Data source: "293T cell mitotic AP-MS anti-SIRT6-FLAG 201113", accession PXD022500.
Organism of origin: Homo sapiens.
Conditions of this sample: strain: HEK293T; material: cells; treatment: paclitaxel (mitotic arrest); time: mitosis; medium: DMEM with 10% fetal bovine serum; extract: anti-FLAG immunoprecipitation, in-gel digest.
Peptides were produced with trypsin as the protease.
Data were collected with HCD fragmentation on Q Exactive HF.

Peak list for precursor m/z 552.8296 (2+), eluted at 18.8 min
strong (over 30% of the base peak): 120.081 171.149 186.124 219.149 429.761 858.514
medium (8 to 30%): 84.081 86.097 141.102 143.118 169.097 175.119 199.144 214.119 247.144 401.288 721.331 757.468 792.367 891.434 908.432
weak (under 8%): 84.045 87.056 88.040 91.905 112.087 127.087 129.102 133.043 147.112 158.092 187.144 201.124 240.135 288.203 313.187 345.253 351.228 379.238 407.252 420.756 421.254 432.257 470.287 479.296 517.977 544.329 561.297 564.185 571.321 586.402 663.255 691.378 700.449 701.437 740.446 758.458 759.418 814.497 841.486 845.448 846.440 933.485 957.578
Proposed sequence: FVTGNK[+57.0215]ILR
Assignment confidence: probable, 90%
Modifications: carbamidomethylation on K6; Chemical formula: C50H85N15O13; Precursor mass error: -0.4 ppm; Explained intensity: 54%; Bond coverage: 8 of 8; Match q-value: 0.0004; Source protein: Small ribosomal subunit protein uS15 (RPS13, P62277); Protein positions: 65-73; Protein's organism: Homo sapiens; Precursor neutral mass: 1103.645 Da
Fragment ions:
- 120.081: imm(F)
- 219.149: a2+
- 858.514: y7+
- 429.761: y7++
- 757.468: y6+
- 175.119: y1+
- 247.144: b2+
- 86.097: imm(L/I)
- 401.288: y3+
- 379.238: y6++
- 288.203: y2+
- 700.449: y5+
- 586.402: y4+
- 479.296: y8++
- 420.756: y7-H2O++
- 957.578: y8+
- 470.287: y8-H2O++
- 87.056: imm(N)
- 201.124: VT internal
- 841.486: y7-NH3+
- 112.087: imm(R-NH3)
- 158.092: y1-NH3+
- 740.446: y6-NH3+